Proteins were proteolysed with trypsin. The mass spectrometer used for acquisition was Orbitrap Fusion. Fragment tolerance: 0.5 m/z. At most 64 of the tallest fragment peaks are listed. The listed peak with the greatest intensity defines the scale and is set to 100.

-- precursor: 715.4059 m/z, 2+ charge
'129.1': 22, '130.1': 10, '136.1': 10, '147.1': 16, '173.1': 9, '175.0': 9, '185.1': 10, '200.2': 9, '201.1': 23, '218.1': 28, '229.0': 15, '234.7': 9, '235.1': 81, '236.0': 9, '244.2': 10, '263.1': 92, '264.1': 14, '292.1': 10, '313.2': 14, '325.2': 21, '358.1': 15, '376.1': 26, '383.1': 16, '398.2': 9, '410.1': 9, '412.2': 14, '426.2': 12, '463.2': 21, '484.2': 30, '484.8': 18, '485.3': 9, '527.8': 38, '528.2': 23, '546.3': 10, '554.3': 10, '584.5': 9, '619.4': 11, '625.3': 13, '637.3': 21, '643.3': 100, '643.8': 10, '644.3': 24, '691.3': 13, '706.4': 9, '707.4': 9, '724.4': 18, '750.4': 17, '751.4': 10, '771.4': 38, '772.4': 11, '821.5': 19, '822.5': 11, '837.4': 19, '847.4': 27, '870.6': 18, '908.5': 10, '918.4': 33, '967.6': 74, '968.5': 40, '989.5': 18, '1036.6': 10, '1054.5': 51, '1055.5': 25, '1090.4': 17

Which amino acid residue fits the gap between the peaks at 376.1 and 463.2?
Observed 87.1, residue mass 87.0, matched to serine (S).

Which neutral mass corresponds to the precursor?
Mass (neutral) 1428.797 Da, computed as (m/z − 1.00728) × 2.

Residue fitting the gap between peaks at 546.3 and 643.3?
The residue matching the gap of 97.0 is proline (P), residue mass 97.1.

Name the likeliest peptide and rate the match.
DFISPVKPNTIAK
ID confidence: 99%

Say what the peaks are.
y1-H2O at 129.1, y1 at 147.1, y2-H2O at 200.2, y2-NH3 at 201.1, y2 at 218.1, a2 at 235.1, b2 at 263.1, y3-H2O at 313.2, b3-H2O at 358.1, b3 at 376.1, b4 at 463.2, y9++ at 484.2, y10++ at 527.8, y5 at 546.3, y11++ at 584.5, y6-H2O at 625.3, y6 at 643.3, p-H2O++ at 706.4, y7 at 771.4, y7 M+1 at 772.4, y8 at 870.6, y9 at 967.6, y9 M+1 at 968.5, y10-H2O at 1036.6, y10 at 1054.5, y10 M+1 at 1055.5

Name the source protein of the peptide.
Threonine synthase (Tery_4348, Q10WN4), residues 300 to 312.

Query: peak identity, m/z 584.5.
Ion y11++ is the peak at m/z 584.5: the last 11 residues (ISPVKPNTIAK), charge 2+.

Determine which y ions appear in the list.
y1, y2, y5, y6, y7, y8, y9, y10 and y11.

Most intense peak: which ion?
m/z 643.3 is y6: the last 6 residues (PNTIAK), charge 1+.